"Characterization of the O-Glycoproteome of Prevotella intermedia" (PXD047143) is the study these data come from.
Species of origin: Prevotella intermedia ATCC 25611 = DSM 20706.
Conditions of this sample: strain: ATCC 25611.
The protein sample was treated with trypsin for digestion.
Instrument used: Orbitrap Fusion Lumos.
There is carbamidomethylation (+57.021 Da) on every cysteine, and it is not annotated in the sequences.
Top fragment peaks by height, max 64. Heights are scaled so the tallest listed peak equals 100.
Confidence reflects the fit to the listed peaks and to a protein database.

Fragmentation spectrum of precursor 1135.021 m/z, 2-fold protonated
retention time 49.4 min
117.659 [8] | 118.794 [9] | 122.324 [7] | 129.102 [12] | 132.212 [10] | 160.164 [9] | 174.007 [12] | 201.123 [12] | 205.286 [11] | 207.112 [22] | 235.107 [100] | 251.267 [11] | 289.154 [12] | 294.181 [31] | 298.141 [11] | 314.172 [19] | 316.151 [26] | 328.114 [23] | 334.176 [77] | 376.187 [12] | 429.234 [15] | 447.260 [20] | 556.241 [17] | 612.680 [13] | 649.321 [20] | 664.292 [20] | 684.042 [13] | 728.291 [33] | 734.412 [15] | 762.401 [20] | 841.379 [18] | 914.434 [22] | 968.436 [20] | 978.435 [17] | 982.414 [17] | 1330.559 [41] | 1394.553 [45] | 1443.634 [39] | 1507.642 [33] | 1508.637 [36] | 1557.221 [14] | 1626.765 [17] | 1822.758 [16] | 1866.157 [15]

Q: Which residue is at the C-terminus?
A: K = lysine.

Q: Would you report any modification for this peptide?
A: Yes - oxidation on M17.

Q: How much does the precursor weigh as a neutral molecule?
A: With 1.00728 as the proton mass, (m/z − 1.00728) × 2 = 2268.027 Da.

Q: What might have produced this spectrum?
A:
1. YAVLSDILGDEDHLGDM(ox)DFK 99%

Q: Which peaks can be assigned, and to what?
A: b2 at 235.107, b3 at 334.176, y12 at 1394.553, y12-CH4SO at 1330.559, y13-CH4SO at 1443.634, y13 iso1 at 1508.637, y13 at 1507.642, y6 at 728.291, y2 at 294.181, int(LSD) at 316.151, y8-CH4SO at 914.434, a2 at 207.112, y6-CH4SO at 664.292, b6 at 649.321, y17++ at 968.436, b4 at 447.260, b7 at 762.401, y7 at 841.379, y8 at 978.435, y4 at 556.241, a7 at 734.412, int(LSDI) at 429.234, int(LS) at 201.123, y1-H2O at 129.102, int(LSD-H2O) at 298.141

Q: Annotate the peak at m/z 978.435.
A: The peak at m/z 978.435 is assigned to y8, which represents the last 8 residues (HLGDMDFK), charge 1+.

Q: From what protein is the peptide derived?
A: Polyribonucleotide nucleotidyltransferase (pnp, A0A2G9IGZ6), residues 485 to 504.

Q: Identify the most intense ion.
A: The ion b2 accounts for m/z 235.107: the first 2 residues (YA), charge 1+.